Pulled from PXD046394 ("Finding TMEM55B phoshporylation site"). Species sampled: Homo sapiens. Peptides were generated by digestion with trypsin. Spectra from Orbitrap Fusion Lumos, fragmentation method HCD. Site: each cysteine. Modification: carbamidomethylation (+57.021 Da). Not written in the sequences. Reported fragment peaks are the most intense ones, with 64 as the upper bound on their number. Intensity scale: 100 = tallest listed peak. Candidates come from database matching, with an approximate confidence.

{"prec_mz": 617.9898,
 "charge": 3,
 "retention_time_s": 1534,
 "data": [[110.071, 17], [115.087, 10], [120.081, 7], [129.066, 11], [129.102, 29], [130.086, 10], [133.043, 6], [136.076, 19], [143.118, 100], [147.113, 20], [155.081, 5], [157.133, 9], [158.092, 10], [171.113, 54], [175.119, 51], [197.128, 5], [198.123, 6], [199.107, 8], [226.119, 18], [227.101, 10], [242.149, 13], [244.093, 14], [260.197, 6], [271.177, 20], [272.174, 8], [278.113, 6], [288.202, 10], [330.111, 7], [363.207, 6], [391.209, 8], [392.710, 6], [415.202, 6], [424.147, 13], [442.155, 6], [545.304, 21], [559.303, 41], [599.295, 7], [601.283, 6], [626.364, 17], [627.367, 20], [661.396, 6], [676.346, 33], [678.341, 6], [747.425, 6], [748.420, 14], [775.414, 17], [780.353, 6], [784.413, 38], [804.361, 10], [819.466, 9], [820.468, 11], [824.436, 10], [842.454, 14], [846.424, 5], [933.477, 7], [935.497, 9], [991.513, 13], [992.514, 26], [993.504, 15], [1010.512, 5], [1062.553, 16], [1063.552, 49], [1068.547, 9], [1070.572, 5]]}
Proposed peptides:
  GPVHPGPLSPEPQPMGVR [0.90]
PTMs: none | Chemical formula: C82H130N24O23S | Monoisotopic mass: 1850.9461 Da | Error: +0.8 ppm | Matched intensity: 22% | Protein match: Type 1 phosphatidylinositol 4,5-bisphosphate 4-phosphatase (PIP4P1, Q86T03) | Location: 154-171 | Observed mass: 1850.948 Da
Matched peaks: 175.119 y1+, 559.303 y5+, 784.413 y7+, 392.710 y7++, 1010.512 y9+, 155.081 b2+, 391.209 b4+, 842.454 b9+, 1068.547 b11+, 158.092 y1-NH3+, 824.436 b9-H2O+, 110.071 imm. H